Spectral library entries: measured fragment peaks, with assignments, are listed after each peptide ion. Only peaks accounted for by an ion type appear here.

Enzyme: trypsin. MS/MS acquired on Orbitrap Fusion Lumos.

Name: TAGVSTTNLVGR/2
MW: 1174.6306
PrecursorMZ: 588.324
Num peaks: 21
129.103 344 int(GV-CO)
145.098 357 a2
157.097 43 int(GV)
173.093 329 b2
175.120 75 y1
200.140 35 int(NL-CO)
228.136 32 int(NL)
230.114 502 b3
232.141 88 y2
301.189 188 a4
329.185 56 b4
331.211 59 y3
444.295 43 y4
558.337 83 y5
600.300 49 b7-H2O
659.386 157 y6
760.434 198 y7
847.466 999 y8
946.533 84 y9
1003.556 431 y10
1074.599 27 y11
ID confidence: confident, 99%

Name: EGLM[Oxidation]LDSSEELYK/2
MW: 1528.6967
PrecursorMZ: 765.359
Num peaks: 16
129.102 993 y1-H2O
130.086 439 y1-NH3
136.076 999 immonium Y
147.113 814 y1
159.078 225 a2
187.072 362 b2
282.147 275 b3-H2O
300.157 286 b3
310.176 420 y2
429.182 734 b4-H2O
552.306 246 y4
615.788 238 y10²⁺
855.409 531 y7
970.446 783 y8
1083.523 672 y9
1230.557 341 y10
ID confidence: confident, 99%

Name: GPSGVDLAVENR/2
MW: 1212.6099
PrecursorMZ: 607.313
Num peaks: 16
127.087 74 a2
155.082 89 b2
175.119 119 y1
226.120 43 int(SGV-H2O)
242.114 40 b3
244.130 999 int(SGV)
289.163 48 y2
341.183 23 int(PSGV)
400.200 41 y3-H2O
517.275 34 y4
588.314 115 y5
701.394 107 y6
816.426 210 y7
915.495 58 y8
972.517 137 y9
1059.552 141 y10
ID confidence: confident, 99%

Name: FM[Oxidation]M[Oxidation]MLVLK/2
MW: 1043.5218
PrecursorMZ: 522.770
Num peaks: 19
120.081 999 immonium F
129.102 592 y1-H2O
130.086 310 y1-NH3
147.113 544 y1
231.114 99 b2-CH4SO
260.198 331 y2
295.112 109 b2
359.266 120 y3
392.170 139 int(M[Oxidation]ML)
417.238 112 y7-CH4SO²⁺
449.239 92 y7²⁺
490.771 184 precursor-CH4SO²⁺
573.191 109 b4
603.383 176 y5
686.276 101 b5
686.428 278 y6-CH4SO
721.343 102 b6-CH4SO
750.431 451 y6
833.465 168 y7-CH4SO
ID confidence: probable, 90%
Other contenders: FM[Oxidation]MM[Oxidation]LVLK (unlikely, 5%)